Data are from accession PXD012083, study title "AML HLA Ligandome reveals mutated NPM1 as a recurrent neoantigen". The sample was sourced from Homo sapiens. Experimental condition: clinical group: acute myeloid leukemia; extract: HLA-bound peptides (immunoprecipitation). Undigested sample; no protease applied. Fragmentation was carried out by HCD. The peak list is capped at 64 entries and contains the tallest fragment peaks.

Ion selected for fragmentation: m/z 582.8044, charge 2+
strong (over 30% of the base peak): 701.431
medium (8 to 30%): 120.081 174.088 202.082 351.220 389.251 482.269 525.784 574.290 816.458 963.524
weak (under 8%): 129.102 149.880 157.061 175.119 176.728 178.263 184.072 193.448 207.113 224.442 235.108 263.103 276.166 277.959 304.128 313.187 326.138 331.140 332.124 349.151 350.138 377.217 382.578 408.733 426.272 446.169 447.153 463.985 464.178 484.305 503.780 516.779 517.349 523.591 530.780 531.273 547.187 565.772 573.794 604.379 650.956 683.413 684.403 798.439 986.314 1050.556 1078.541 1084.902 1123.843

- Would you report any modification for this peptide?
  No, there is none to report.

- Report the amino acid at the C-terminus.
  It is arginine (R).

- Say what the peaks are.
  {"y1 +R": 175.119, "y2 +T": 276.166, "y3 +I": 389.251, "y4 +K": 517.349, "y5 +S": 604.379, "y6 +P": 701.431, "y6(2+)": 351.220, "y7 +D": 816.458, "y7(2+)": 408.733, "y8 +F": 963.524, "y8(2+)": 482.269, "y9 +S": 1050.556, "y9(2+)": 525.784, "b2 +NS": 202.082, "b3 +F": 349.151, "b4 +D": 464.178, "y6-NH3": 684.403, "y9-H2O(2+)": 516.779, "b2-H2O": 184.072, "b3-H2O": 331.140, "b3-NH3": 332.124, "b4-H2O": 446.169, "b4-NH3": 447.153, "a2": 174.088, "prec-H2O(2+)": 573.794, "prec-NH3(2+)": 574.290, "SF-CO internal": 207.113, "SF internal": 235.108, "FD internal": 263.103, "PSK internal": 313.187, "SFD internal": 350.138, "PSKI internal": 426.272, "immonium F": 120.081}

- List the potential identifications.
  NSFDPSKITR [99%]

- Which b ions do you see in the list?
  b2, b3 and b4.